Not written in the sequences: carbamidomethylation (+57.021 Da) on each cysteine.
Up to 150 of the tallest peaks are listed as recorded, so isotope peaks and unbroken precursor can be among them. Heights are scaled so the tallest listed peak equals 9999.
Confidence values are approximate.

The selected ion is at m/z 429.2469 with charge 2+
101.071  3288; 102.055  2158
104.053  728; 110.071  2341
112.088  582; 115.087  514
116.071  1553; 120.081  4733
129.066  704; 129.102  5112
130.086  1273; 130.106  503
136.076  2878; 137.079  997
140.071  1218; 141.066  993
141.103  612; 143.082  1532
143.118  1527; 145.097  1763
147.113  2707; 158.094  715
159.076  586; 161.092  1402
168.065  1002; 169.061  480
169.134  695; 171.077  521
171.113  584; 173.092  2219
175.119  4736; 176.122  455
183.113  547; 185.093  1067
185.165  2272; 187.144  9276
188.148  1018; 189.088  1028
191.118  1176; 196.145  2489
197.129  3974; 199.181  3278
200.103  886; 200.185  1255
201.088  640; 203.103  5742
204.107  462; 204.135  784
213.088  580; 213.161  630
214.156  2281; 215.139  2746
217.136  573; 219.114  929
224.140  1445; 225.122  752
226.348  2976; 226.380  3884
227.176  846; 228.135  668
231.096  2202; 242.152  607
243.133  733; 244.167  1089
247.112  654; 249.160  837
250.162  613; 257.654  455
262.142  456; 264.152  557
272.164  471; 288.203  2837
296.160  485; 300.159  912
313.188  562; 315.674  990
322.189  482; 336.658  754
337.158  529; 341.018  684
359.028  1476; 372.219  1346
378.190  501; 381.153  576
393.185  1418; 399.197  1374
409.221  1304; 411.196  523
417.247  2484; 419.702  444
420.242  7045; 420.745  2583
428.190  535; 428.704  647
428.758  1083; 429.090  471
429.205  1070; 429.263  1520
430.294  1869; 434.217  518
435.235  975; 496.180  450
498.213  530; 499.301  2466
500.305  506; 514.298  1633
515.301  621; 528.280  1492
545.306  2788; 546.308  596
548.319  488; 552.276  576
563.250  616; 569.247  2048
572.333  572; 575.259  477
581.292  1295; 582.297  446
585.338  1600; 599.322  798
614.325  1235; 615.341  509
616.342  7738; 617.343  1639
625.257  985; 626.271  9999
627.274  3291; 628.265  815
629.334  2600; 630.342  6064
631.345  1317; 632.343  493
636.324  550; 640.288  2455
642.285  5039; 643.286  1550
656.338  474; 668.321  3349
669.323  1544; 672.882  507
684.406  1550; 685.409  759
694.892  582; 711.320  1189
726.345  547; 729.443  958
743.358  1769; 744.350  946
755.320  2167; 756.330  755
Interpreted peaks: y1 +R at 175.119, y2 +L at 288.203, y3 +E at 417.247, y4 +Q at 545.306, y5 +A at 616.342, b2 +QL at 242.152, b3 +A at 313.188, y1-NH3 at 158.094, y4-NH3 at 528.280, y4-H2O²⁺ at 264.152, y5-NH3 at 599.322, y5-NH3²⁺ at 300.159, b2-H2O at 224.140, b2-NH3 at 225.122, b3-NH3 at 296.160, b5-H2O at 552.276, a1 at 101.071, a2 at 214.156, precursor-H2O²⁺ at 420.242, Imm-E at 102.055, Imm-R-NH3 at 112.088, y1+i at 176.122, precursor-H2O²⁺+i at 420.745, y4+i at 546.308, y5+i at 617.343
Putative peptide: QLAQELR, good
Mods: none; Formula: C36H64N12O12; Theoretical neutral mass: 856.4767 Da; Bonds covered: 5 of 6; From protein: Mitogen-activated protein kinase kinase kinase 6 (MAP3K6, O95382); Location: 1054-1060; Organism: Homo sapiens
Likely interfering peptide: TAVAPIER [z=2] - b2 at 173.092, b3 at 272.164, y4 at 514.298, y5 at 585.338, y6 at 684.406

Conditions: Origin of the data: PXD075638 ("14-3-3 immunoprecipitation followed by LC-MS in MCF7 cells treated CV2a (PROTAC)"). Material from Homo sapiens was analysed. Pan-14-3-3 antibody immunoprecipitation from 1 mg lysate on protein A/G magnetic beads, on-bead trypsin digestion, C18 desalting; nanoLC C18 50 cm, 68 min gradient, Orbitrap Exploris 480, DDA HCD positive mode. Recorded for this sample: strain: MCF7; material: cells; extract: pan-14-3-3 immunoprecipitation. Peptides were produced with trypsin as the protease. Note that the data were acquired on Orbitrap Exploris 480 with HCD fragmentation.